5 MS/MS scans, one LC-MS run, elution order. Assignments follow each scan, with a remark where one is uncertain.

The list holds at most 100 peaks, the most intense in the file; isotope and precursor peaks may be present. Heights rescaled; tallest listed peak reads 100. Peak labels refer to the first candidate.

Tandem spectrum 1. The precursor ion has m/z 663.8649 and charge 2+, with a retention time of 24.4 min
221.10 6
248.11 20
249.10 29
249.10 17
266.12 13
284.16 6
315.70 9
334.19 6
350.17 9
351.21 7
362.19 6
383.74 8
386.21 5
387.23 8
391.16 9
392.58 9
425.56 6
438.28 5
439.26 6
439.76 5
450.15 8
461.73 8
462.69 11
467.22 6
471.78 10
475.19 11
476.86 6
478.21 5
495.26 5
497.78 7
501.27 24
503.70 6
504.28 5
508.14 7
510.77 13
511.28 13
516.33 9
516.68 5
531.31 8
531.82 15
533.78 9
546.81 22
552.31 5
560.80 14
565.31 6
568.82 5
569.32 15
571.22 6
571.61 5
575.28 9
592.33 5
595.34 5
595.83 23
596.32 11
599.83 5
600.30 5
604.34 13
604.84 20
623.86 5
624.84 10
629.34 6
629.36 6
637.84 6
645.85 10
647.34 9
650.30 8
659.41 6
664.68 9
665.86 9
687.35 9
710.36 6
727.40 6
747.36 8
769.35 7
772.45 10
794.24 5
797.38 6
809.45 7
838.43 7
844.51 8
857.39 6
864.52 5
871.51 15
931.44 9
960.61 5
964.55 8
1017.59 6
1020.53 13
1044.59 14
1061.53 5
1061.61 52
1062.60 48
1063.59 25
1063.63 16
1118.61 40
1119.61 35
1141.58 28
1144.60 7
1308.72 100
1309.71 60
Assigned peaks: 501.27 = y5; 964.55 = y9; 1061.61 = y10 +P; 531.31 = y10^2; 599.83 = y11^2 +H; 266.12 = b2 +QH; 568.82 = b10^2; 604.34 = b11^2 +A; 386.21 = y4-18; 1044.59 = y10-17; 248.11 = b2-18; 249.10 = b2-17; 809.45 = b7-17; 1020.53 = b9-17; 510.77 = b9-17^2; 1118.61 = b10-18; 595.34 = b11-18^2; 595.83 = b11-17^2; 511.28 = b9-17^2 isotope; 1062.60 = y10 isotope; 1119.61 = b10-18 isotope
Top candidate: QHPPRPLPNVAT (0.99)
Backbone bonds with an ion: 6 of 11
Measured neutral mass: 1325.715 Da

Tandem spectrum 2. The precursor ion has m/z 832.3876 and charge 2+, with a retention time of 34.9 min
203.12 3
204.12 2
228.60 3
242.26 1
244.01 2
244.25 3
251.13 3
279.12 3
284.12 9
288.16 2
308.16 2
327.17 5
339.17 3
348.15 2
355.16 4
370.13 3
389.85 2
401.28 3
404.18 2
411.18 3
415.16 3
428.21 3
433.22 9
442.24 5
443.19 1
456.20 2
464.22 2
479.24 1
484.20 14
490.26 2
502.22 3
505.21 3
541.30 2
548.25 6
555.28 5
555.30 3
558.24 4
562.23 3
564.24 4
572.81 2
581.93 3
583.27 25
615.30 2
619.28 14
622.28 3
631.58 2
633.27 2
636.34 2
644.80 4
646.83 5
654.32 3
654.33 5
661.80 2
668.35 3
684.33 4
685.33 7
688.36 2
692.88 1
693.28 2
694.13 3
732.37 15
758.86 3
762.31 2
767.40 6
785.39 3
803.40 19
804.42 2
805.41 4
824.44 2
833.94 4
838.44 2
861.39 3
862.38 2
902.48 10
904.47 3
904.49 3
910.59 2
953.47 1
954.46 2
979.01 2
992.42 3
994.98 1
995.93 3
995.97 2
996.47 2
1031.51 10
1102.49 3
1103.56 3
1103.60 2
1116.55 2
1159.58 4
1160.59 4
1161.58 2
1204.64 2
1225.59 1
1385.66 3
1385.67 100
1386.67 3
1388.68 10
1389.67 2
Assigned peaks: 433.22 = y4; 548.25 = y5 +D; 619.28 = y6 +A; 732.37 = y7 +L; 803.40 = y8 +A; 902.48 = y9 +V; 1031.51 = y10 +E; 1159.58 = y12 +GA; 1385.66 = y14 +PE; 758.86 = y15^2 +M; 279.12 = b2 +FM; 505.21 = b4 +PE; 562.23 = b5 +G; 633.27 = b6 +A; 762.31 = b7 +E; 861.39 = b8 +V; 1116.55 = b11 +ALA; 785.39 = y8-18; 684.33 = y14-18^2; 251.13 = a2; 284.12 = int. PEG; 355.16 = int. PEGA; 484.20 = int. PEGAE; 1160.59 = y12 isotope; 1161.58 = y12 2nd isotope; 1386.67 = y14 isotope
Top candidate: FMPEGAEVALADSNGR (0.99)
Backbone bonds with an ion: 11 of 15
Measured neutral mass: 1662.761 Da

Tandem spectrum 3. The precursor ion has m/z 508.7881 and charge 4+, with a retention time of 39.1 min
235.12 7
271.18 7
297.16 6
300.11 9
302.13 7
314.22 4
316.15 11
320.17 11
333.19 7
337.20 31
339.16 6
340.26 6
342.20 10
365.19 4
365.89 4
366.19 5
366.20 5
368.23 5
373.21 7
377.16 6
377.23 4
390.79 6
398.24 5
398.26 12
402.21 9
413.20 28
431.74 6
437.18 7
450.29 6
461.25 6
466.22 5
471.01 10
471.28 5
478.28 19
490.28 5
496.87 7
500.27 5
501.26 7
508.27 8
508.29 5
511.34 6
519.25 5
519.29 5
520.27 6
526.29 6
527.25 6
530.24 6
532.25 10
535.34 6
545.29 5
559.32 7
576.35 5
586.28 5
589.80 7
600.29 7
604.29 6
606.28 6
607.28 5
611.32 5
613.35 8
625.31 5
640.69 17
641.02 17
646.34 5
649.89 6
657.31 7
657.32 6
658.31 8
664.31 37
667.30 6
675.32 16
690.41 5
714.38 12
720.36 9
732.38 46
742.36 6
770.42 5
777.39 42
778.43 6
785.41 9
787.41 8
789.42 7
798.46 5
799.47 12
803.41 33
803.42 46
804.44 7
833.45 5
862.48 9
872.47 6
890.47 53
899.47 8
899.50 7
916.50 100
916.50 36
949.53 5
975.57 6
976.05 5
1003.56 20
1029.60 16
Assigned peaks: 732.38 = y7; 803.42 = y8 +A; 402.21 = y8^2; 916.50 = y9 +L; 1029.60 = y10 +I; 478.28 = b5; 777.39 = b8 +PSD; 890.47 = b9 +L; 1003.56 = b10 +I; 501.26 = y5-18; 714.38 = y7-18; 785.41 = y8-18; 899.47 = y9-17; 872.47 = b9-18; 862.48 = a9; 975.57 = a10; 316.15 = int. SDL; 342.20 = int. DLI; 413.20 = int. PSDL; 437.18 = int. HPSD; 526.29 = int. PSDLI
Top candidate: IGGLHPSDLIILAGRPSMGK (0.90)
Backbone bonds with an ion: 7 of 19
Measured neutral mass: 2031.123 Da

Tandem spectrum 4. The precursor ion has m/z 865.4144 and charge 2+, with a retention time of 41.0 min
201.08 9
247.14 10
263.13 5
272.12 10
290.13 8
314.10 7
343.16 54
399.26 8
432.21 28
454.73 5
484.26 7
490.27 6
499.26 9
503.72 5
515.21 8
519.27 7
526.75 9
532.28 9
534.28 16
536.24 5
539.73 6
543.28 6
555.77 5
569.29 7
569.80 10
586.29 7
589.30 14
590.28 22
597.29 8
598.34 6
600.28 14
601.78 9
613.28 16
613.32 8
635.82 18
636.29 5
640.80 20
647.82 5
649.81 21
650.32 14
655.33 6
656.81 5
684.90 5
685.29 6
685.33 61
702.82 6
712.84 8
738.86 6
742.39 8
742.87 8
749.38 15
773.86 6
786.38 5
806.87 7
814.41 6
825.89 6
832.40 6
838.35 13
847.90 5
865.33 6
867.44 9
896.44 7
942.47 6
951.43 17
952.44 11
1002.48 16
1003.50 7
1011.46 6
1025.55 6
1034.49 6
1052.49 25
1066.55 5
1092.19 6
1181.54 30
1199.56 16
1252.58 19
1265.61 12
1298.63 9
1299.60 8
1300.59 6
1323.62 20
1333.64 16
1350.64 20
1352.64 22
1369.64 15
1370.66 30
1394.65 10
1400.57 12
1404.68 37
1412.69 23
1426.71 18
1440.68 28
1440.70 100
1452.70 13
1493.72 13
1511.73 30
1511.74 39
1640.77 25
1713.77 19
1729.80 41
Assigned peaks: 432.21 = y5; 1426.71 = y13; 515.21 = b5; 838.35 = b7 +WH; 951.43 = b8 +L; 1052.49 = b9 +T; 526.75 = b9^2; 1199.56 = b10 +F; 600.28 = b10^2; 1298.63 = b11 +V; 649.81 = b11^2; 1369.64 = b12 +A; 685.33 = b12^2; 1440.70 = b13 +A; 1511.73 = b14 +A; 1640.77 = b15 +E; 201.08 = y2-18; 272.12 = y3-18; 343.16 = y4-18; 1034.49 = b9-18; 1181.54 = b10-18; 640.80 = b11-18^2; 1352.64 = b12-17; 1493.72 = b14-18; 247.14 = int. FV; 749.38 = int. PNWHLT; 650.32 = b11^2 isotope; 952.44 = b8 isotope
Top candidate: STDPNWHLTFVAAAEA (0.99)
Backbone bonds with an ion: 11 of 15
Measured neutral mass: 1728.814 Da

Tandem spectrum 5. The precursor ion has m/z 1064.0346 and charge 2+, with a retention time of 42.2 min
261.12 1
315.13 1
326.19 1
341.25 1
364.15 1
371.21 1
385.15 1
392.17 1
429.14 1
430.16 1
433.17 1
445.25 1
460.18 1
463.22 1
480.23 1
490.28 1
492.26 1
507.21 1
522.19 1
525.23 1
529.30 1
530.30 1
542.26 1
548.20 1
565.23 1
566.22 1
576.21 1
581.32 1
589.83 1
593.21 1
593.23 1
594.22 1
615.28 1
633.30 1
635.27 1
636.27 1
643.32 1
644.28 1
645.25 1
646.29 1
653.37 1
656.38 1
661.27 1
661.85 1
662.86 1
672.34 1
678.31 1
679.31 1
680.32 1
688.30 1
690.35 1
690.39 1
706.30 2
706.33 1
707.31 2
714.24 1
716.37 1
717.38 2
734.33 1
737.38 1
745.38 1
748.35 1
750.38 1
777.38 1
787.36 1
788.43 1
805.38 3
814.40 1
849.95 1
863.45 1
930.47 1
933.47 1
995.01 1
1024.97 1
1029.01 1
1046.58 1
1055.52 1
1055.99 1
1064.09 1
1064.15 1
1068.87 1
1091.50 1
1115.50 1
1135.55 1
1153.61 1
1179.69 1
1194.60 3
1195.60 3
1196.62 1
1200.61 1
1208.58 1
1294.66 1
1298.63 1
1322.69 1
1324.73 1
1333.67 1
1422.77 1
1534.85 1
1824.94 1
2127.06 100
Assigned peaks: 490.28 = y4; 716.37 = y6 +PE; 863.45 = y7 +F; 1194.60 = y10 +PYA; 1322.69 = y11 +K; 661.85 = y11^2; 1534.85 = y13 +LV; 315.13 = b4; 430.16 = b5 +D; 593.21 = b6 +Y; 706.30 = b7 +L; 805.38 = b8 +V; 933.47 = b9 +K; 688.30 = b7-18; 787.36 = b8-18; 565.23 = a6; 678.31 = a7; 777.38 = a8; 1055.52 = precursor-17^2; 2127.06 = precursor; 707.31 = b7 isotope; 1195.60 = y10 isotope
Top candidate: AGADDYLVKPYAFPELMAR (0.60)
Measured neutral mass: 2126.055 Da

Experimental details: The analysed material came from Caulobacter vibrioides NA1000. Experimental condition: strain: NA1000; material: whole cells. enzyme=trypsin. MS used: timsTOF Pro.